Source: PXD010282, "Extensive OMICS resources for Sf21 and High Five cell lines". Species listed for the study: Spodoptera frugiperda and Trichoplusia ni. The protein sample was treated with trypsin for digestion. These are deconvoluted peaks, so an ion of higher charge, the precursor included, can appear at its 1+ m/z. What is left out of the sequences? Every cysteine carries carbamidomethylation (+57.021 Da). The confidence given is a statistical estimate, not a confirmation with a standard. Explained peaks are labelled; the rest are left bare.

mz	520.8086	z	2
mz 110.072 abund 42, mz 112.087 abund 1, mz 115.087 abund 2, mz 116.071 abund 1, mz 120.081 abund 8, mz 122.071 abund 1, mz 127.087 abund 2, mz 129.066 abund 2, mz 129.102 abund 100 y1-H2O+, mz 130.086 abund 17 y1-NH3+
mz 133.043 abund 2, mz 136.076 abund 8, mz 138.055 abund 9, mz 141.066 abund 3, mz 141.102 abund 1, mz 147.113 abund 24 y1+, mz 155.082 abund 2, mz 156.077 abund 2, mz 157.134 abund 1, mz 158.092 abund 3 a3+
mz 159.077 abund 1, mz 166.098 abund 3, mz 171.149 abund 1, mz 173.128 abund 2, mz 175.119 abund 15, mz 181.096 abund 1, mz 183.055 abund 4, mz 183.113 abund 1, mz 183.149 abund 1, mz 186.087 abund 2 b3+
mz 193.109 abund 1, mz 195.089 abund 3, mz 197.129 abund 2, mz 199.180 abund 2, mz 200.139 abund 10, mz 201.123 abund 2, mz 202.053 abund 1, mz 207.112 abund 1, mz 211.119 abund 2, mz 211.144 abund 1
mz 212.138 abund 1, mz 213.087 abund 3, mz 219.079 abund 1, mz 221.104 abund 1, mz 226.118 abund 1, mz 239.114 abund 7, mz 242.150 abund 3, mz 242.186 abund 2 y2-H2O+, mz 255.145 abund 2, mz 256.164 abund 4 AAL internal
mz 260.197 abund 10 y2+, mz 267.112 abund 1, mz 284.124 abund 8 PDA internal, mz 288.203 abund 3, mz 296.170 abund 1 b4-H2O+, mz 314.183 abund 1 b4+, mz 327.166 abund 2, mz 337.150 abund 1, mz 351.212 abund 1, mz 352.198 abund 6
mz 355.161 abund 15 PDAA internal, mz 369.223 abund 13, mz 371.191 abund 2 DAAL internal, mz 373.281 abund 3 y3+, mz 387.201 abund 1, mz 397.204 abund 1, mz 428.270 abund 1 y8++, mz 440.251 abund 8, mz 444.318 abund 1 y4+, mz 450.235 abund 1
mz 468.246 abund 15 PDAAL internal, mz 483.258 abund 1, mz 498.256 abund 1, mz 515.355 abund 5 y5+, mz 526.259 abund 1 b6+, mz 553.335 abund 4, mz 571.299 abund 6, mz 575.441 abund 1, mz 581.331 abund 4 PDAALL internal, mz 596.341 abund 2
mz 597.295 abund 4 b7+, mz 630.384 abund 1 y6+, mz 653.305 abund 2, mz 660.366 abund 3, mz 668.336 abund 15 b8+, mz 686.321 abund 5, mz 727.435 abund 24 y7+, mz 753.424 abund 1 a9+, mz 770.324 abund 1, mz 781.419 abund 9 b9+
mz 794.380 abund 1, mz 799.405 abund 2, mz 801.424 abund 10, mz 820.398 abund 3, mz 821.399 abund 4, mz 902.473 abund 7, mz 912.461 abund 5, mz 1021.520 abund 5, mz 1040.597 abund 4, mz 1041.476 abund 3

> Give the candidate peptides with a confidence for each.
GGAKPDAALLK
Est. probability: 0.99